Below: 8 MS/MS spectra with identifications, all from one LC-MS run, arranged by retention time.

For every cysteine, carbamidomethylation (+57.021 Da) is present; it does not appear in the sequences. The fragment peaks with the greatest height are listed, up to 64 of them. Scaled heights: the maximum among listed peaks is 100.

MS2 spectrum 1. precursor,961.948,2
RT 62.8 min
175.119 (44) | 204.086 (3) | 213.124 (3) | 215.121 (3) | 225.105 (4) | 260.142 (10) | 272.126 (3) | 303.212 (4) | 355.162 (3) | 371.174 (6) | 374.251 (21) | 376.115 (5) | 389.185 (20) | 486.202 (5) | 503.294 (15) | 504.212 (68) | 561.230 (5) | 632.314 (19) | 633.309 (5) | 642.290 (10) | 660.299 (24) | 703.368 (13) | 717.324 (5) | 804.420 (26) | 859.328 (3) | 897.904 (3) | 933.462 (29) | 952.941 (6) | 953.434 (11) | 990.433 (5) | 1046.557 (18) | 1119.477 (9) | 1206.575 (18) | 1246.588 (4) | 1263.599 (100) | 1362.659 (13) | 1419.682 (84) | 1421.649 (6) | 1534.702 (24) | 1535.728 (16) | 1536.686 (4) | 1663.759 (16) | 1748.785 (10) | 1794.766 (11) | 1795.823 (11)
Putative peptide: KMEDGVGCLETAEEAKR
Certainty: 0.99
Close rivals: none
Peak identities:
175.119 (44) = y1 | 204.086 (3) = ? | 213.124 (3) = ? | 215.121 (3) = ? | 225.105 (4) = ? | 260.142 (10) = b2 | 272.126 (3) = int. DGV | 303.212 (4) = y2 | 355.162 (3) = ? | 371.174 (6) = b3-H2O | 374.251 (21) = y3 | 376.115 (5) = int. MED | 389.185 (20) = b3 | 486.202 (5) = b4-H2O | 503.294 (15) = y4 | 504.212 (68) = b4 | 561.230 (5) = b5 | 632.314 (19) = y11++ | 633.309 (5) = ? | 642.290 (10) = b6-H2O | 660.299 (24) = b6 | 703.368 (13) = y6 | 717.324 (5) = b7 | 804.420 (26) = y7 | 859.328 (3) = b8-H2O | 897.904 (3) = y16++ | 933.462 (29) = y8 | 952.941 (6) = precursor-H2O++ | 953.434 (11) = precursor-NH3++ | 990.433 (5) = b9 | 1046.557 (18) = y9 | 1119.477 (9) = b10 | 1206.575 (18) = y10 | 1246.588 (4) = y11-NH3 | 1263.599 (100) = y11 | 1362.659 (13) = y12 | 1419.682 (84) = y13 | 1421.649 (6) = ? | 1534.702 (24) = y14 | 1535.728 (16) = ? | 1536.686 (4) = ? | 1663.759 (16) = y15 | 1748.785 (10) = b16 | 1794.766 (11) = y16 | 1795.823 (11) = ?

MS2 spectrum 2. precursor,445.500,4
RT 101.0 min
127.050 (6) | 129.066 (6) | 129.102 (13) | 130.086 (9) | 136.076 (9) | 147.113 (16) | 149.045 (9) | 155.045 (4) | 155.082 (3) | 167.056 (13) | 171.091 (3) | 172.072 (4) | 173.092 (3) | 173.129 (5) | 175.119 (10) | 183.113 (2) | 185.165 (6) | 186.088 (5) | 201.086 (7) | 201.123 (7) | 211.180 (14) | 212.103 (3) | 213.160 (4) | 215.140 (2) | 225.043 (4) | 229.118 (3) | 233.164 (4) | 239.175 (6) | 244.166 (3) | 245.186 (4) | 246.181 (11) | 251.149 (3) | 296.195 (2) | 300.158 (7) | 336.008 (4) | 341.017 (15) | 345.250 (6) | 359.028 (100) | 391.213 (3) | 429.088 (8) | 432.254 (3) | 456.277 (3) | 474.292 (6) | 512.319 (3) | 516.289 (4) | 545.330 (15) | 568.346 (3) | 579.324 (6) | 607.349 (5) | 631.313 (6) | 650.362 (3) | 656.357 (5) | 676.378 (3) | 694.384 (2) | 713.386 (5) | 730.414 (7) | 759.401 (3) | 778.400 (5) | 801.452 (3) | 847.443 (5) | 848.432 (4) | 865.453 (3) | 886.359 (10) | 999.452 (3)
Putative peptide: GNTALHIASLAGQAEVVK
Certainty: 0.99
Close rivals: none
Peak identities:
127.050 (6) = ? | 129.066 (6) = ? | 129.102 (13) = y1-H2O | 130.086 (9) = y1-NH3 | 136.076 (9) = ? | 147.113 (16) = y1 | 149.045 (9) = ? | 155.045 (4) = b2-NH3 | 155.082 (3) = ? | 167.056 (13) = ? | 171.091 (3) = ? | 172.072 (4) = b2 | 173.092 (3) = ? | 173.129 (5) = y3++ | 175.119 (10) = ? | 183.113 (2) = ? | 185.165 (6) = ? | 186.088 (5) = ? | 201.086 (7) = ? | 201.123 (7) = ? | 211.180 (14) = ? | 212.103 (3) = ? | 213.160 (4) = ? | 215.140 (2) = ? | 225.043 (4) = ? | 229.118 (3) = ? | 233.164 (4) = ? | 239.175 (6) = ? | 244.166 (3) = ? | 245.186 (4) = ? | 246.181 (11) = y2 | 251.149 (3) = ? | 296.195 (2) = ? | 300.158 (7) = int. AEV | 336.008 (4) = ? | 341.017 (15) = ? | 345.250 (6) = y3 | 359.028 (100) = ? | 391.213 (3) = ? | 429.088 (8) = ? | 432.254 (3) = ? | 456.277 (3) = y4-H2O | 474.292 (6) = y4 | 512.319 (3) = ? | 516.289 (4) = b11-H2O++ | 545.330 (15) = y5 | 568.346 (3) = ? | 579.324 (6) = ? | 607.349 (5) = ? | 631.313 (6) = ? | 650.362 (3) = ? | 656.357 (5) = y6-NH3 | 676.378 (3) = ? | 694.384 (2) = ? | 713.386 (5) = y7-NH3 | 730.414 (7) = y7 | 759.401 (3) = ? | 778.400 (5) = ? | 801.452 (3) = y8 | 847.443 (5) = b9-H2O | 848.432 (4) = b9-NH3 | 865.453 (3) = b9 | 886.359 (10) = ? | 999.452 (3) = ?

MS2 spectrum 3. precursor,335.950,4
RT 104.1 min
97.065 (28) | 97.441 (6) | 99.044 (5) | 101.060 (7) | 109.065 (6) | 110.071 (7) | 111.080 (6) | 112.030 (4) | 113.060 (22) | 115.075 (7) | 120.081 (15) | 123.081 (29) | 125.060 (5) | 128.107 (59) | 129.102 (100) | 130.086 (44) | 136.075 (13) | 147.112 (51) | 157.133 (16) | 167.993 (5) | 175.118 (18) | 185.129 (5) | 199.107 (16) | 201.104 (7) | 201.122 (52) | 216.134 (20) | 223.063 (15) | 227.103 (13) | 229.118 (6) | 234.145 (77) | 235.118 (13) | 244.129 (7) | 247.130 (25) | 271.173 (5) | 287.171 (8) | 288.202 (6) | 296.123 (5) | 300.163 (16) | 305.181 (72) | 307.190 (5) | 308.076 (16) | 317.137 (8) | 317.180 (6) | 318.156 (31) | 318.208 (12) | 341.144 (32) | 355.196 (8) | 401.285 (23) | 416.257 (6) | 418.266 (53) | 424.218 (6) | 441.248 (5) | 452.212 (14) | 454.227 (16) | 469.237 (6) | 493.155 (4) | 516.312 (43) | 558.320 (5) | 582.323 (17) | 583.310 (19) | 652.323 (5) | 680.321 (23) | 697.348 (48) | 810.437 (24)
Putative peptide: DLKPENLLLASK
Certainty: 0.99
Close rivals: none
Peak identities:
97.065 (28) = ? | 97.441 (6) = ? | 99.044 (5) = ? | 101.060 (7) = ? | 109.065 (6) = ? | 110.071 (7) = ? | 111.080 (6) = ? | 112.030 (4) = ? | 113.060 (22) = ? | 115.075 (7) = ? | 120.081 (15) = ? | 123.081 (29) = ? | 125.060 (5) = ? | 128.107 (59) = ? | 129.102 (100) = y1-H2O | 130.086 (44) = y1-NH3 | 136.075 (13) = ? | 147.112 (51) = y1 | 157.133 (16) = ? | 167.993 (5) = ? | 175.118 (18) = ? | 185.129 (5) = ? | 199.107 (16) = ? | 201.104 (7) = ? | 201.122 (52) = a2 | 216.134 (20) = y2-H2O | 223.063 (15) = ? | 227.103 (13) = ? | 229.118 (6) = b2 | 234.145 (77) = y2 | 235.118 (13) = ? | 244.129 (7) = ? | 247.130 (25) = ? | 271.173 (5) = ? | 287.171 (8) = y3-H2O | 288.202 (6) = ? | 296.123 (5) = ? | 300.163 (16) = ? | 305.181 (72) = y3 | 307.190 (5) = y11++++ | 308.076 (16) = ? | 317.137 (8) = ? | 317.180 (6) = ? | 318.156 (31) = ? | 318.208 (12) = ? | 341.144 (32) = int. PEN | 355.196 (8) = int. KPE | 401.285 (23) = ? | 416.257 (6) = ? | 418.266 (53) = y4 | 424.218 (6) = ? | 441.248 (5) = ? | 452.212 (14) = ? | 454.227 (16) = int. PENL | 469.237 (6) = int. KPEN | 493.155 (4) = ? | 516.312 (43) = ? | 558.320 (5) = ? | 582.323 (17) = ? | 583.310 (19) = b5 | 652.323 (5) = ? | 680.321 (23) = b6-NH3 | 697.348 (48) = b6 | 810.437 (24) = b7

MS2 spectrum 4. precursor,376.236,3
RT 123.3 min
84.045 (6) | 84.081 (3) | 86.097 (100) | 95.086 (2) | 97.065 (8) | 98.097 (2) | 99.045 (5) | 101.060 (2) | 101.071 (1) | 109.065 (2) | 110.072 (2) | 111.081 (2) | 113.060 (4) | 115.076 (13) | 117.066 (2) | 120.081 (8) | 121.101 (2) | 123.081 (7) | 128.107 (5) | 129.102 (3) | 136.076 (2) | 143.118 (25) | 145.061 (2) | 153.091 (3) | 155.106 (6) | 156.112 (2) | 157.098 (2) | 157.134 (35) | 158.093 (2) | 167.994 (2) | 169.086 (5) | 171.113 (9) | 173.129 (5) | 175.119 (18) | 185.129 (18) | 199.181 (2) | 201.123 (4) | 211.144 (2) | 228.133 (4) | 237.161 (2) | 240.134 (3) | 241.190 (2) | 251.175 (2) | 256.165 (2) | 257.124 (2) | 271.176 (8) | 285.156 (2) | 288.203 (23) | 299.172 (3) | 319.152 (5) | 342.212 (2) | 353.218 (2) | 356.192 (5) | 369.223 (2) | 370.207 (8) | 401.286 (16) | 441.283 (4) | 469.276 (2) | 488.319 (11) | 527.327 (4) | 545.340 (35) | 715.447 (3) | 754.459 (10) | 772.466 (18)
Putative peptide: ALAVGGLGSIIR
Certainty: 0.99
Close rivals: none
Peak identities:
84.045 (6) = ? | 84.081 (3) = ? | 86.097 (100) = imm. L/I | 95.086 (2) = ? | 97.065 (8) = ? | 98.097 (2) = ? | 99.045 (5) = ? | 101.060 (2) = ? | 101.071 (1) = ? | 109.065 (2) = ? | 110.072 (2) = ? | 111.081 (2) = ? | 113.060 (4) = ? | 115.076 (13) = ? | 117.066 (2) = int. GS-CO | 120.081 (8) = ? | 121.101 (2) = ? | 123.081 (7) = ? | 128.107 (5) = ? | 129.102 (3) = int. VG-CO | 136.076 (2) = ? | 143.118 (25) = int. AV-CO | 145.061 (2) = int. GS | 153.091 (3) = ? | 155.106 (6) = ? | 156.112 (2) = ? | 157.098 (2) = int. VG | 157.134 (35) = a2 | 158.093 (2) = y1-NH3 | 167.994 (2) = ? | 169.086 (5) = ? | 171.113 (9) = int. AV | 173.129 (5) = int. SI-CO | 175.119 (18) = y1 | 185.129 (18) = b2 | 199.181 (2) = ? | 201.123 (4) = int. SI | 211.144 (2) = ? | 228.133 (4) = int. AVG | 237.161 (2) = ? | 240.134 (3) = ? | 241.190 (2) = ? | 251.175 (2) = ? | 256.165 (2) = b3 | 257.124 (2) = ? | 271.176 (8) = y2-NH3 | 285.156 (2) = int. AVGG | 288.203 (23) = y2 | 299.172 (3) = ? | 319.152 (5) = ? | 342.212 (2) = ? | 353.218 (2) = ? | 356.192 (5) = ? | 369.223 (2) = ? | 370.207 (8) = ? | 401.286 (16) = y3 | 441.283 (4) = a6 | 469.276 (2) = b6 | 488.319 (11) = y4 | 527.327 (4) = y5-H2O | 545.340 (35) = y5 | 715.447 (3) = y7 | 754.459 (10) = y8-H2O | 772.466 (18) = y8

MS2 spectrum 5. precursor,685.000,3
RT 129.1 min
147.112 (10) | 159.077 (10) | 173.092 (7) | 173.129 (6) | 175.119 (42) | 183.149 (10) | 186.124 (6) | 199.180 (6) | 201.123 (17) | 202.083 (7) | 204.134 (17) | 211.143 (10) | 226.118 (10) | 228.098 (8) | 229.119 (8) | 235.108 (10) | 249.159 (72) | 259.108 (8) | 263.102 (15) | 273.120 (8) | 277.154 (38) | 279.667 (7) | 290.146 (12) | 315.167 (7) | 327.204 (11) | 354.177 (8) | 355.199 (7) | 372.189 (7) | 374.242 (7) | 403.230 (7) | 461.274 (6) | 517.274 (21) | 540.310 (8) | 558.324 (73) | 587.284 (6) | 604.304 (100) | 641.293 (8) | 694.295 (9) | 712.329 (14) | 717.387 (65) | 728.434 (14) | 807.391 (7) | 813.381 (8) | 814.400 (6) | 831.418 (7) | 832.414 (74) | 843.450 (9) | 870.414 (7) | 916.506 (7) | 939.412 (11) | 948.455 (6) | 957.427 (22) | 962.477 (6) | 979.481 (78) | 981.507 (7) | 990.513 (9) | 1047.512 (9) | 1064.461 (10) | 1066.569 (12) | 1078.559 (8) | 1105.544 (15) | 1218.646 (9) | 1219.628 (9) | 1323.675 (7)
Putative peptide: GTGGVDTAATGSVFDISNLDR
Certainty: 0.99
Close rivals: none
Peak identities:
147.112 (10) = ? | 159.077 (10) = b2 | 173.092 (7) = int. TA | 173.129 (6) = int. IS-CO | 175.119 (42) = y1 | 183.149 (10) = ? | 186.124 (6) = ? | 199.180 (6) = ? | 201.123 (17) = int. IS | 202.083 (7) = int. SN | 204.134 (17) = ? | 211.143 (10) = ? | 226.118 (10) = ? | 228.098 (8) = ? | 229.119 (8) = int. DI | 235.108 (10) = int. FD-CO | 249.159 (72) = ? | 259.108 (8) = ? | 263.102 (15) = int. FD | 273.120 (8) = b4 | 277.154 (38) = ? | 279.667 (7) = ? | 290.146 (12) = y2 | 315.167 (7) = int. ISN | 327.204 (11) = ? | 354.177 (8) = b5-H2O | 355.199 (7) = ? | 372.189 (7) = b5 | 374.242 (7) = ? | 403.230 (7) = y3 | 461.274 (6) = ? | 517.274 (21) = y4 | 540.310 (8) = ? | 558.324 (73) = ? | 587.284 (6) = y5-NH3 | 604.304 (100) = y5 | 641.293 (8) = b8-H2O | 694.295 (9) = ? | 712.329 (14) = b9-H2O | 717.387 (65) = y6 | 728.434 (14) = ? | 807.391 (7) = ? | 813.381 (8) = b10-H2O | 814.400 (6) = y7-H2O | 831.418 (7) = ? | 832.414 (74) = y7 | 843.450 (9) = ? | 870.414 (7) = ? | 916.506 (7) = ? | 939.412 (11) = ? | 948.455 (6) = ? | 957.427 (22) = b12-H2O | 962.477 (6) = ? | 979.481 (78) = y8 | 981.507 (7) = ? | 990.513 (9) = ? | 1047.512 (9) = ? | 1064.461 (10) = ? | 1066.569 (12) = ? | 1078.559 (8) = y9 | 1105.544 (15) = ? | 1218.646 (9) = ? | 1219.628 (9) = ? | 1323.675 (7) = ?
Further peaks fit a co-eluting peptide: LYLNSNKLDFDGLPSGIGK/3 at m/z 684.37, with y1 at 147.112, y2 at 204.134, b2 at 277.154, y4 at 374.242, y5 at 461.274, y6 at 558.324, y8 at 728.434

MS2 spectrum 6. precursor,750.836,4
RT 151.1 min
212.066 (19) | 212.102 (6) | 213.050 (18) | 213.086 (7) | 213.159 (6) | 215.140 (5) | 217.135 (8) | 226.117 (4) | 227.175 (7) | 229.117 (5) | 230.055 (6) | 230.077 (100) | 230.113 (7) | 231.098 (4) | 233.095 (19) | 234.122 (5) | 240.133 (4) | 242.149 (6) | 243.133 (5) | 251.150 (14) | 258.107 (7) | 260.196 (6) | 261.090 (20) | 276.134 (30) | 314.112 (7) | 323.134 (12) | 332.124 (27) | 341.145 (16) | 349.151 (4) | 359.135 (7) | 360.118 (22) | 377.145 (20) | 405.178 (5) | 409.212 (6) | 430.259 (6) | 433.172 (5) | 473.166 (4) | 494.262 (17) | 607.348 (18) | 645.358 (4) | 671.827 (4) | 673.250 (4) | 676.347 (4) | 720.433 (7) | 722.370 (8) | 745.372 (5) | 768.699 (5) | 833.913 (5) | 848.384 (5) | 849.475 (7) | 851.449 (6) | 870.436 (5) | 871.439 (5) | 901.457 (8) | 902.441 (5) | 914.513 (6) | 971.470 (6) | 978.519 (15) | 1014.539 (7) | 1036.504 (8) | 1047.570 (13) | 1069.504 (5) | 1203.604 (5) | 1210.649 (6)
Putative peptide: DNFQETMEAMHIM(ox)GFSHEEILSM(ox)LK
Certainty: 0.85
Close rivals: another sequence or form (0.15)
Peak identities:
212.066 (19) = b2-H2O | 212.102 (6) = ? | 213.050 (18) = b2-NH3 | 213.086 (7) = int. ET-H2O | 213.159 (6) = ? | 215.140 (5) = int. EI-CO | 217.135 (8) = ? | 226.117 (4) = ? | 227.175 (7) = int. IL | 229.117 (5) = ? | 230.055 (6) = ? | 230.077 (100) = b2 | 230.113 (7) = int. QE-CO | 231.098 (4) = int. ET | 233.095 (19) = int. TM | 234.122 (5) = ? | 240.133 (4) = ? | 242.149 (6) = ? | 243.133 (5) = int. EI | 251.150 (14) = int. HI | 258.107 (7) = int. QE | 260.196 (6) = y2 | 261.090 (20) = int. ME | 276.134 (30) = int. FQ | 314.112 (7) = ? | 323.134 (12) = ? | 332.124 (27) = int. MEA | 341.145 (16) = ? | 349.151 (4) = a3 | 359.135 (7) = b3-H2O | 360.118 (22) = b3-NH3 | 377.145 (20) = b3 | 405.178 (5) = int. FQE | 409.212 (6) = ? | 430.259 (6) = ? | 433.172 (5) = int. TMEA | 473.166 (4) = ? | 494.262 (17) = y4 | 607.348 (18) = y5 | 645.358 (4) = ? | 671.827 (4) = ? | 673.250 (4) = ? | 676.347 (4) = ? | 720.433 (7) = y6 | 722.370 (8) = ? | 745.372 (5) = ? | 768.699 (5) = ? | 833.913 (5) = y14++ | 848.384 (5) = ? | 849.475 (7) = y7 | 851.449 (6) = ? | 870.436 (5) = ? | 871.439 (5) = ? | 901.457 (8) = ? | 902.441 (5) = y15++ | 914.513 (6) = y8-CH4SO | 971.470 (6) = ? | 978.519 (15) = y8 | 1014.539 (7) = ? | 1036.504 (8) = ? | 1047.570 (13) = ? | 1069.504 (5) = ? | 1203.604 (5) = ? | 1210.649 (6) = ?

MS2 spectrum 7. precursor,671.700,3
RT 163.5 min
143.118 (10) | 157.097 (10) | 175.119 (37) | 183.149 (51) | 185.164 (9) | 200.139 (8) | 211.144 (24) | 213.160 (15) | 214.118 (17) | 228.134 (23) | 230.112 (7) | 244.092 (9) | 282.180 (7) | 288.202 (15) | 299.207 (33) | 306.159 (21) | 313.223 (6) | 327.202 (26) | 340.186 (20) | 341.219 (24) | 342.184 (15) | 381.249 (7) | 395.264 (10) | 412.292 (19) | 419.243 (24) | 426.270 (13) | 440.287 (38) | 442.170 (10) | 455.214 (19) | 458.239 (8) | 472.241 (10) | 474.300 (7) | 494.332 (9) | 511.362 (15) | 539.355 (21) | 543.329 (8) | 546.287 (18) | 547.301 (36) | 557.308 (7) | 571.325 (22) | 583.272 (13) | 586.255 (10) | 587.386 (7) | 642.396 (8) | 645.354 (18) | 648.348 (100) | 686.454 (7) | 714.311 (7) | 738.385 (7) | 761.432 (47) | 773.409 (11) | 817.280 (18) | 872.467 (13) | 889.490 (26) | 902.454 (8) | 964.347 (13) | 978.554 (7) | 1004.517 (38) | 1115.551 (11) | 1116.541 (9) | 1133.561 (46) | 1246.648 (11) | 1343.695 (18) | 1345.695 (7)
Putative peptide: VGGILVMPIEDQLTQIMR
Certainty: 0.99
Close rivals: none
Peak identities:
143.118 (10) = ? | 157.097 (10) = b2 | 175.119 (37) = y1 | 183.149 (51) = int. PI-CO | 185.164 (9) = int. LV-CO | 200.139 (8) = ? | 211.144 (24) = int. PI | 213.160 (15) = int. LV | 214.118 (17) = b3 | 228.134 (23) = int. GGI | 230.112 (7) = int. TQ | 244.092 (9) = int. DQ | 282.180 (7) = ? | 288.202 (15) = ? | 299.207 (33) = a4 | 306.159 (21) = y2 | 313.223 (6) = ? | 327.202 (26) = b4 | 340.186 (20) = int. PIE | 341.219 (24) = int. GGIL | 342.184 (15) = int. MPI | 381.249 (7) = ? | 395.264 (10) = ? | 412.292 (19) = a5 | 419.243 (24) = y3 | 426.270 (13) = ? | 440.287 (38) = b5 | 442.170 (10) = ? | 455.214 (19) = int. PIED | 458.239 (8) = ? | 472.241 (10) = ? | 474.300 (7) = ? | 494.332 (9) = ? | 511.362 (15) = a6 | 539.355 (21) = b6 | 543.329 (8) = ? | 546.287 (18) = ? | 547.301 (36) = y4 | 557.308 (7) = ? | 571.325 (22) = ? | 583.272 (13) = int. PIEDQ | 586.255 (10) = ? | 587.386 (7) = ? | 642.396 (8) = ? | 645.354 (18) = ? | 648.348 (100) = y5 | 686.454 (7) = ? | 714.311 (7) = ? | 738.385 (7) = ? | 761.432 (47) = y6 | 773.409 (11) = ? | 817.280 (18) = ? | 872.467 (13) = y7-NH3 | 889.490 (26) = y7 | 902.454 (8) = ? | 964.347 (13) = ? | 978.554 (7) = ? | 1004.517 (38) = y8 | 1115.551 (11) = y9-H2O | 1116.541 (9) = y9-NH3 | 1133.561 (46) = y9 | 1246.648 (11) = y10 | 1343.695 (18) = y11 | 1345.695 (7) = ?

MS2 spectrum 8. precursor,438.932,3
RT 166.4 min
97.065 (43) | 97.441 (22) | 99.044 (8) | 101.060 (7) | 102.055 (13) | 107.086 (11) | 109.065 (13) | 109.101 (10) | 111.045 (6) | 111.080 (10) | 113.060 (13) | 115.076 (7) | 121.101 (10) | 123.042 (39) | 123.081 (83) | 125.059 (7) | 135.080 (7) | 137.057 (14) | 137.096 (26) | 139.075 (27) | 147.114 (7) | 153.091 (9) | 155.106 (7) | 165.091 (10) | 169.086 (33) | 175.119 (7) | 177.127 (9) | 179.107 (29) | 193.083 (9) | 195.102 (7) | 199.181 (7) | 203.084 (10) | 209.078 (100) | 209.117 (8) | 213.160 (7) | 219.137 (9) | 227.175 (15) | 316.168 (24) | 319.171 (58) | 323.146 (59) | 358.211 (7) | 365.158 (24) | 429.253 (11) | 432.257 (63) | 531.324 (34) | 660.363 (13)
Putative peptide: ILMALLEVLSGR
Certainty: 0.99
Close rivals: none
Peak identities:
97.065 (43) = ? | 97.441 (22) = ? | 99.044 (8) = ? | 101.060 (7) = ? | 102.055 (13) = imm. E | 107.086 (11) = ? | 109.065 (13) = ? | 109.101 (10) = ? | 111.045 (6) = ? | 111.080 (10) = ? | 113.060 (13) = ? | 115.076 (7) = ? | 121.101 (10) = ? | 123.042 (39) = ? | 123.081 (83) = ? | 125.059 (7) = ? | 135.080 (7) = ? | 137.057 (14) = ? | 137.096 (26) = ? | 139.075 (27) = ? | 147.114 (7) = ? | 153.091 (9) = ? | 155.106 (7) = ? | 165.091 (10) = ? | 169.086 (33) = ? | 175.119 (7) = y1 | 177.127 (9) = ? | 179.107 (29) = ? | 193.083 (9) = ? | 195.102 (7) = ? | 199.181 (7) = a2 | 203.084 (10) = ? | 209.078 (100) = ? | 209.117 (8) = ? | 213.160 (7) = ? | 219.137 (9) = ? | 227.175 (15) = b2 | 316.168 (24) = int. LMA | 319.171 (58) = y3 | 323.146 (59) = ? | 358.211 (7) = b3 | 365.158 (24) = ? | 429.253 (11) = b4 | 432.257 (63) = y4 | 531.324 (34) = y5 | 660.363 (13) = y6

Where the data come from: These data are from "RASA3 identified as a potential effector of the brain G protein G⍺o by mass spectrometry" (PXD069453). The sample was obtained from Mus musculus. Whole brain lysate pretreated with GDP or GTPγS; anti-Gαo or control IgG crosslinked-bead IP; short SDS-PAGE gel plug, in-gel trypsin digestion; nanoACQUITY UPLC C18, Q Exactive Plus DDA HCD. Conditions of this sample: material: whole brain lysate immunoprecipitate; treatment: anti-Gαo IP, GTPγS; dose: 100 µM nucleotide; extract: gel plug in-gel tryptic digest. Digestion: trypsin. Recorded on Q Exactive Plus.